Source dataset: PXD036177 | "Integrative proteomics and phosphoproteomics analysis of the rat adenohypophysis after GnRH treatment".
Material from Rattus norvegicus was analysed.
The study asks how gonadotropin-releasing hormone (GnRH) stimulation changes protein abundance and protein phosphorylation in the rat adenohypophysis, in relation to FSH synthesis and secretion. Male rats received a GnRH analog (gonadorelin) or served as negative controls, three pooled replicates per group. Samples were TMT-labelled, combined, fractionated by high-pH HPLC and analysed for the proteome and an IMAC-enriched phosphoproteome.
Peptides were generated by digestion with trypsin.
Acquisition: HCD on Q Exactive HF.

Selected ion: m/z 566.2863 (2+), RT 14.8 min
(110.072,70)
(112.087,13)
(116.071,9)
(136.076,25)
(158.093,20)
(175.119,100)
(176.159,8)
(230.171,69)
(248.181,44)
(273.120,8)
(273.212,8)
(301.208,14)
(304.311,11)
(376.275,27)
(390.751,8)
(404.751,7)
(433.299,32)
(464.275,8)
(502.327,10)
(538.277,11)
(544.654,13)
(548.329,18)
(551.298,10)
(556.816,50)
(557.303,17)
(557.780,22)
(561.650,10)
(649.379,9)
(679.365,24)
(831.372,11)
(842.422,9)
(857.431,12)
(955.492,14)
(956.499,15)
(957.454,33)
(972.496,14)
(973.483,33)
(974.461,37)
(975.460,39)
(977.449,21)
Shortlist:
1) [TMT6plex]-AYSQYDR | 0.99
Theoretical neutral mass: 1130.5559 Da
Bond coverage: 6 of 6
Observed mass: 1130.558 Da
Residues whose order the peaks leave open: none
Assignments: y1 = 175.12, y6 = 831.37, b1 = 301.21, b2 = 464.28, b3 = 551.30, b4 = 679.37, b5 = 842.42, b6 = 957.45, y1-17 = 158.09, y2-17 = 273.12, a1 = 273.21, prec-17^2 = 557.78, imm. R-17 = 112.09, imm. Y = 136.08, intact tag = 230.17